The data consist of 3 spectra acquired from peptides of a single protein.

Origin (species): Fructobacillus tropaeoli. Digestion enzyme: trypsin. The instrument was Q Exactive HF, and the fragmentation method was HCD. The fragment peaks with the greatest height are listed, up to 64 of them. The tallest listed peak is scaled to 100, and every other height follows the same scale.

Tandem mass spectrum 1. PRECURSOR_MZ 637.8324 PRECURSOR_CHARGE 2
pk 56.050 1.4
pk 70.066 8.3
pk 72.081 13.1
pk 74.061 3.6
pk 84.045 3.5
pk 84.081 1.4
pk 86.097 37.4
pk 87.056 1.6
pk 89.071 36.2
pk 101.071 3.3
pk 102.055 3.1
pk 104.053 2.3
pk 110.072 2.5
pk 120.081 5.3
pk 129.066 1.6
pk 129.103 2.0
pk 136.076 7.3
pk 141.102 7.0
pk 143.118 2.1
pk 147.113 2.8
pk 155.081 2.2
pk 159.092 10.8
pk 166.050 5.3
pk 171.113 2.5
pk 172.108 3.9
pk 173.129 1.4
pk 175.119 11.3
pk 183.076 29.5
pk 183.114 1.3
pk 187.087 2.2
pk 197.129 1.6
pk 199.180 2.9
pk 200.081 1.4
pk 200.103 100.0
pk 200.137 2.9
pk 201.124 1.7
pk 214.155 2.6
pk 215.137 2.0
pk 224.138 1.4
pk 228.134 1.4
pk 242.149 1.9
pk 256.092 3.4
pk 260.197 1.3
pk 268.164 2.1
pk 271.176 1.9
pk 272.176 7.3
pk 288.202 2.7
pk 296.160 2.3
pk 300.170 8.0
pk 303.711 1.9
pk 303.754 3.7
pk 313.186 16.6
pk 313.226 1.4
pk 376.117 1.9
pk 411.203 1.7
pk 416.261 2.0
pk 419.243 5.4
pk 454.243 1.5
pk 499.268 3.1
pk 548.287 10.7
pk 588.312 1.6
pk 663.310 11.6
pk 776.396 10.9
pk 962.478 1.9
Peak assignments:
- 175.119: y1
- 288.202: y2
- 419.243: y3
- 548.287: y4
- 663.310: y5
- 776.396: y6
- 962.478: y7
- 200.103: b2
- 313.186: b3
- 499.268: b4
- 271.176: y2-NH3
- 183.076: b2-NH3
- 296.160: b3-NH3
- 172.108: a2
- 214.155: int QL-CO
- 242.149: int QL
- 272.176: int LW-CO
- 300.170: int LW
- 376.117: int DEM
- 84.045: E-H2O immonium
- 86.097: L/I immonium
- 101.071: Q immonium
- 102.055: E immonium
- 104.053: M immonium
- 159.092: W immonium
ID: AQLWLDEMLR
Conf.: 0.99
Alternative assignments: n/a

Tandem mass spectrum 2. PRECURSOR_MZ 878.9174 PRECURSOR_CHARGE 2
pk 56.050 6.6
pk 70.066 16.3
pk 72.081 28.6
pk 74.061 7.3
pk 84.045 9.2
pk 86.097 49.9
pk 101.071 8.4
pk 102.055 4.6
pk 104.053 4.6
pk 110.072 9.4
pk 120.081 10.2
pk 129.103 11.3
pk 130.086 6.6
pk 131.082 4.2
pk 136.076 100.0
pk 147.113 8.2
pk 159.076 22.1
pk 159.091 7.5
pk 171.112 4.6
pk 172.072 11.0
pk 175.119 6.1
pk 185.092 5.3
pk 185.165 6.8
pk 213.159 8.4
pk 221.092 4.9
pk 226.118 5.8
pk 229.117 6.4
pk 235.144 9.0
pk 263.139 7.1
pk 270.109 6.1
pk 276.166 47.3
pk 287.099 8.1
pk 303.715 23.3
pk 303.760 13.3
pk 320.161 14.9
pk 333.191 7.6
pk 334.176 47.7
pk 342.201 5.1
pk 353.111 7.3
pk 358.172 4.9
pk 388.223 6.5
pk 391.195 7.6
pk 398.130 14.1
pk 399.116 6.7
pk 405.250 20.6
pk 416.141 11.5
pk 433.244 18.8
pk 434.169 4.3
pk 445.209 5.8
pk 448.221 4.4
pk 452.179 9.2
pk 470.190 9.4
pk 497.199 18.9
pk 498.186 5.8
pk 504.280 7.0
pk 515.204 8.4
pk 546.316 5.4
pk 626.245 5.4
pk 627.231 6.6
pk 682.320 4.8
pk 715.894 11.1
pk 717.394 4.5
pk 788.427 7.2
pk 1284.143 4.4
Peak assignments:
- 147.113: y1
- 333.191: y2
- 448.221: y3
- 682.320: y5
- 171.112: b2
- 334.176: b3
- 433.244: b4
- 129.103: y1-H2O
- 130.086: y1-NH3
- 405.250: a4
- 185.165: int VI-CO
- 213.159: int VI
- 221.092: int GY
- 235.144: int YV-CO
- 263.139: int YV
- 270.109: int PGD
- 320.161: int GYV
- 342.201: int VIE
- 70.066: P immonium
- 72.081: V immonium
- 84.045: E-H2O immonium
- 86.097: L/I immonium
- 102.055: E immonium
- 104.053: M immonium
- 120.081: F immonium
- 136.076: Y immonium
- 159.091: W immonium
ID: LGYVIEPGDMFSDWK
Conf.: 0.99
Alternative assignments: n/a
Probably co-isolated: EDGNVELVIANVIDTR [z=2] - y1 175.119, y2 276.166, y3 391.195, b4 416.141, y4 504.280, y7 788.427

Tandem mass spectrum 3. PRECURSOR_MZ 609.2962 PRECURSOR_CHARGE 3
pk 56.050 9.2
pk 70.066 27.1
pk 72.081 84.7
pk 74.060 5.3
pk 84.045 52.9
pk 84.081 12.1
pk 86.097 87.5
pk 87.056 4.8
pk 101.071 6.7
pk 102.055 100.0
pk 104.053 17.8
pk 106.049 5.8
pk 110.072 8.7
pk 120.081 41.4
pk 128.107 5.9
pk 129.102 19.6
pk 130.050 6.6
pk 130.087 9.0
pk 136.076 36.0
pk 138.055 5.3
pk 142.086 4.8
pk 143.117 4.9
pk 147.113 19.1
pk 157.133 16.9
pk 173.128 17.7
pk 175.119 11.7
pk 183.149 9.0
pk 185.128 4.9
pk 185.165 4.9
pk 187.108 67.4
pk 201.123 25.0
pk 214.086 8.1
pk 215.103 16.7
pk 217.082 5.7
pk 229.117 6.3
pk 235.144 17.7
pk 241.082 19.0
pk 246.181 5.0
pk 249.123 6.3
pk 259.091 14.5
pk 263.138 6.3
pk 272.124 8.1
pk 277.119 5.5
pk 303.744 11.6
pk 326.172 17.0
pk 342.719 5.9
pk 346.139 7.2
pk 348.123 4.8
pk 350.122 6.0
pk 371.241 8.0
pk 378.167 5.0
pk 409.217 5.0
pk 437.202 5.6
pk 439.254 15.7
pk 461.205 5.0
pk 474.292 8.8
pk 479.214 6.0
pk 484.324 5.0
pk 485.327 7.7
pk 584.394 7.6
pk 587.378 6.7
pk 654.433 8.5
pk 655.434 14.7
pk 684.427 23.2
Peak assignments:
- 147.113: y1
- 74.060: y1²⁺
- 246.181: y2
- 474.292: y4
- 587.378: y5
- 684.427: y6
- 342.719: y6²⁺
- 263.138: b2
- 378.167: b3
- 479.214: b4
- 129.102: y1-H2O
- 130.087: y1-NH3
- 461.205: b4-H2O
- 235.144: a2
- 326.172: int PID
- 439.254: int PIDL
- 70.066: P immonium
- 72.081: V immonium
- 84.045: E-H2O immonium
- 84.081: K-NH3 immonium
- 86.097: L/I immonium
- 102.055: E immonium
- 120.081: F immonium
- 136.076: Y immonium
ID: YVDTFEEEEPIDLVK
Conf.: 0.99
Alternative assignments: n/a

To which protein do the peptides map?
site-specific DNA-methyltransferase (adenine-specific) (R53137_KAKDMLNK_01137, A0ABN9YXN4).

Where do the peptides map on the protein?
AQLWLDEMLR (44-53), LGYVIEPGDMFSDWK (76-90), YVDTFEEEEPIDLVK (468-482).

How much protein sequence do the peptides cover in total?
The covered part amounts to 40 of 531 residues (8%).